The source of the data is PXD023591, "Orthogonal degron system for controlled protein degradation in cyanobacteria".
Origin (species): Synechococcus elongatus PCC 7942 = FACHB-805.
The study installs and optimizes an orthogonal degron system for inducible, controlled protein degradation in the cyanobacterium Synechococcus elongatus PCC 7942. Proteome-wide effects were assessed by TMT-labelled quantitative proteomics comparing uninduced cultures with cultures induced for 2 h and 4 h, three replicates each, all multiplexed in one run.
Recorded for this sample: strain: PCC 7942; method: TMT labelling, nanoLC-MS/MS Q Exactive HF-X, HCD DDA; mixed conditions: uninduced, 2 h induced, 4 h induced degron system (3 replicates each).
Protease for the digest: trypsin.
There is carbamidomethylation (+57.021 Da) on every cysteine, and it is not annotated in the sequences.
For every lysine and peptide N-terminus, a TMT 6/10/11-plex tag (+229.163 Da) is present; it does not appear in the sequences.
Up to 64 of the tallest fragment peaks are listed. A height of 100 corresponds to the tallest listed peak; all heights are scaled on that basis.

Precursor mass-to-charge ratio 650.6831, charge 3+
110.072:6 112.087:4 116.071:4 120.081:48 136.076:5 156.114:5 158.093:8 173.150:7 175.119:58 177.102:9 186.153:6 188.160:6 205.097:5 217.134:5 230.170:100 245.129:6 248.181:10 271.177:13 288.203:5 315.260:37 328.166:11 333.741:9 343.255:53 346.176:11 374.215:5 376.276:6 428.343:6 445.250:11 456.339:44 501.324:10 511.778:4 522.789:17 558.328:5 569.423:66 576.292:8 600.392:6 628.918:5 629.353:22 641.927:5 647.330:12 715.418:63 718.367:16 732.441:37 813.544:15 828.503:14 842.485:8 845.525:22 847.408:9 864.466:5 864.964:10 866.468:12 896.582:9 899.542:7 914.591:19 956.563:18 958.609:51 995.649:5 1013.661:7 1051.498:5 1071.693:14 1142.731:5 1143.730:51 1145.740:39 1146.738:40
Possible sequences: {"GLTVDLAGFEAAMAAQR": "98%"}
Modified residues: only the fixed ones
Calculated mass: 1949.0243 Da
Bond coverage: 13 of 16
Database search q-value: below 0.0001
Residues the ladder does not order: G1-T3, A15-Q16
Peak identities: y1 = 175.119; y3 = 374.215; y4 = 445.250; y5 = 576.292; y6 = 647.330; y7 = 718.367; y8 = 847.408; y10 = 1051.498; b3 = 501.324; b4 = 600.392; b5 = 715.418; b6 = 828.503; b7 = 899.542; b8 = 956.563; y1-NH3 = 158.093; immonium R-NH3 = 112.087; immonium F = 120.081; whole tag = 230.170
Probable second peptide in the scan: IILPFTVLR/2 at m/z 650.93, with y2 = 288.203; b2 = 456.339; b3 = 569.423; y6 = 732.441; b5 = 813.544; y7 = 845.525; b6 = 914.591; y8 = 958.609; b7 = 1013.661